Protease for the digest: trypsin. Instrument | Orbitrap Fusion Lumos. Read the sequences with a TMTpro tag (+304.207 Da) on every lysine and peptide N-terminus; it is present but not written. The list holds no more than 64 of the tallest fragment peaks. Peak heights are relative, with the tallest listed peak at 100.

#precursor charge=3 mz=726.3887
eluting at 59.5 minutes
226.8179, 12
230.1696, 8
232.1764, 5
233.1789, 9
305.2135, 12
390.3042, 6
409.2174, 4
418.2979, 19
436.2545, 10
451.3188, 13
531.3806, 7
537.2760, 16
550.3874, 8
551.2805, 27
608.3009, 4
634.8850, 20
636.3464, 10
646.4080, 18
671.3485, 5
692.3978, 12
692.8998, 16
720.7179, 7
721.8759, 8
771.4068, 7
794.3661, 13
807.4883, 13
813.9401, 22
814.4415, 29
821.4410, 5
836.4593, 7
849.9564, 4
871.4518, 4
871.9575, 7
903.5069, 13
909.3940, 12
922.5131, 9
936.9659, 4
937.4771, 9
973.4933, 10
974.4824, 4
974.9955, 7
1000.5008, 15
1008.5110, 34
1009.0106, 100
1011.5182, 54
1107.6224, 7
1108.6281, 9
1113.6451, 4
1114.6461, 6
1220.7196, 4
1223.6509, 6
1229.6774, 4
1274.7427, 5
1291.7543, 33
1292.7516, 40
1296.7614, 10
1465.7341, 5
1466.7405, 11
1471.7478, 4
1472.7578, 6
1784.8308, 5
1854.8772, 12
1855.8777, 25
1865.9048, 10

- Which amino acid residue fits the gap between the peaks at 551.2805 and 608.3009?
  The spacing comes out at 57.0204. That corresponds to glycine (G), residue mass 57.0215.

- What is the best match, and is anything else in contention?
  - MDGADDKTVVGASFR (99%)

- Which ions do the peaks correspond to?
  305.2135,whole tag
409.2174,y3
436.2545,b1
537.2760,y5
551.2805,b2
608.3009,b3
634.8850,y9^2
636.3464,y6
671.3485,b7^2
692.3978,y10^2
692.8998,y10^2+i
720.7179,parent-NH3^3
721.8759,b8^2
771.4068,b9^2
794.3661,b5
813.9401,y13^2
814.4415,y13^2+i
836.4593,y8
871.4518,y14^2
871.9575,y14^2+i
909.3940,b6

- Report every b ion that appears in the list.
  b1, b2, b3, b5, b6, b7, b8 and b9.

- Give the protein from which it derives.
  Outer membrane protein beta-barrel domain-containing protein (Bd3340, Q6MI35), residues 106 to 120.

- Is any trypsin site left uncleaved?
  Missed sites: 1, after K7.

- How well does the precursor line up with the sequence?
  Error in ppm: 0.0 (calculated m/z 726.3887).